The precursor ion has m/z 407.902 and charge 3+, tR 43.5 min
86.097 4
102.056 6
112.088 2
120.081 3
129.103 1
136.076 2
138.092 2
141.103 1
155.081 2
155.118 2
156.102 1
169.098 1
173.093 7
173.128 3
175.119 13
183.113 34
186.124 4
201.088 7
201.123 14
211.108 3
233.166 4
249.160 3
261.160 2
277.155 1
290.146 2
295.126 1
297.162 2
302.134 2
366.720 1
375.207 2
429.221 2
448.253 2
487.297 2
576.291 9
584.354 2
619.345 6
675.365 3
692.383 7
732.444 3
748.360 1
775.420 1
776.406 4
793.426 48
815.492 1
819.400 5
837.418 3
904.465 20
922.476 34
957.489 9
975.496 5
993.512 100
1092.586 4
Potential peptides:
1) NVLYISTQKR (90%)
Elemental formula: C54H92N16O16
Theoretical neutral mass: 1220.6877 Da
Matched intensity: 9%
Taxon: Homo sapiens
Observed mass: 1220.684 Da
Order taken from the database: N1-L3, S6-K9
Fragment ions:
86.097 4 imm(L/I)
102.056 6 none
112.088 2 imm(R-NH3)
120.081 3 none
129.103 1 none
136.076 2 imm(Y)
138.092 2 none
141.103 1 none
155.081 2 none
155.118 2 none
156.102 1 none
169.098 1 none
173.093 7 none
173.128 3 none
175.119 13 y1
183.113 34 none
186.124 4 a2
201.088 7 none
201.123 14 none
211.108 3 none
233.166 4 none
249.160 3 none
261.160 2 none
277.155 1 none
290.146 2 none
295.126 1 none
297.162 2 none
302.134 2 none
366.720 1 y6²⁺
375.207 2 none
429.221 2 none
448.253 2 y7²⁺
487.297 2 none
576.291 9 none
584.354 2 none
619.345 6 y5
675.365 3 none
692.383 7 none
732.444 3 y6
748.360 1 none
775.420 1 none
776.406 4 none
793.426 48 none
815.492 1 none
819.400 5 none
837.418 3 none
904.465 20 none
922.476 34 none
957.489 9 none
975.496 5 none
993.512 100 none
1092.586 4 none
Another precursor seems to contribute: EVAETVFRDR (3+, m/z 407.88): y2 290.146, y5 692.383, y6 793.426, y7 922.476, y8 993.512, y9 1092.586

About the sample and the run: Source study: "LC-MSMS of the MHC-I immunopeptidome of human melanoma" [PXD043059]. Source species: Homo sapiens. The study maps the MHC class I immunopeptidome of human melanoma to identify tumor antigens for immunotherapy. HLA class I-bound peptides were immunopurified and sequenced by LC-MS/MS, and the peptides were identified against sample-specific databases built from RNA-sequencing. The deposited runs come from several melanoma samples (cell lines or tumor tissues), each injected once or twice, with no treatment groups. Sample details: extract: MHC class I immunoprecipitated peptides. Data were acquired on peptides that had not been treated with a protease. The experiment used orbitrap as its mass spectrometer.